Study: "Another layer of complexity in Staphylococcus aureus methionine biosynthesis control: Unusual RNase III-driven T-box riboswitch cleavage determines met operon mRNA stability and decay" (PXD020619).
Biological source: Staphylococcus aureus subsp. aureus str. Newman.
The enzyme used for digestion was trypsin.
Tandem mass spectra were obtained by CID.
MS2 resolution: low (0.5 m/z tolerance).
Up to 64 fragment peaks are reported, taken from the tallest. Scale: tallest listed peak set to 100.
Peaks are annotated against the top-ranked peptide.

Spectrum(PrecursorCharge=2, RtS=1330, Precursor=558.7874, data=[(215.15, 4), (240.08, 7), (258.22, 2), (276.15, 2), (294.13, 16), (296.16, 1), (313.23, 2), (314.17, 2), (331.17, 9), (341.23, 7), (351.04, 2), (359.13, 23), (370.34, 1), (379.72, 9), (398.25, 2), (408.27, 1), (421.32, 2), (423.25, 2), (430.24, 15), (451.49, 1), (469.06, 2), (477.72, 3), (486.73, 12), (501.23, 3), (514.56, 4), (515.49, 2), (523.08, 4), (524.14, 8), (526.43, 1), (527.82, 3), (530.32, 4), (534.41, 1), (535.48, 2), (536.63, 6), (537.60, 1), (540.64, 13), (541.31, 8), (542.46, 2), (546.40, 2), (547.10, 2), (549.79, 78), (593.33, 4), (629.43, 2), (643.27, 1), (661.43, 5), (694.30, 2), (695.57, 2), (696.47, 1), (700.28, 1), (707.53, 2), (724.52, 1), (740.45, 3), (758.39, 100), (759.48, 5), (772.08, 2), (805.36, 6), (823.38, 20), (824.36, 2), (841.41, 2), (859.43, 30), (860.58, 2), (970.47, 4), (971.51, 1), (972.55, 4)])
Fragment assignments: 758.39 y6; 549.79 precursor-18^2; 859.43 y7; 359.13 b4; 823.38 b8; 294.13 y2; 430.24 y7^2; 486.73 y8^2; 379.72 y6^2; 331.17 a4 or y5^2; 524.14 y4; 240.08 b3-18; 341.23 b4-18; 805.36 b8-18; 759.48 y6 M+1; 661.43 y5; 970.47 b9; 530.32 y9^2; 593.33 b6; 972.55 y8; 740.45 y6-18; 841.41 y7-18; 824.36 b8 M+1; 423.25 y3; 258.22 b3; 860.58 y7 M+1; 971.51 b9 M+1
Top hit: GSITPHTEFK, firm, 99%
Modifications: none
Calculated monoisotopic mass: 1115.5611 Da
Cleavages seen: 9 of 9
Protein match: Elongation factor Tu (tuf, A6QEK0)
Protein positions: 297-306
Taxon: Staphylococcus aureus
Termini: one end was not made by the enzyme
Order not shown by the fragments: none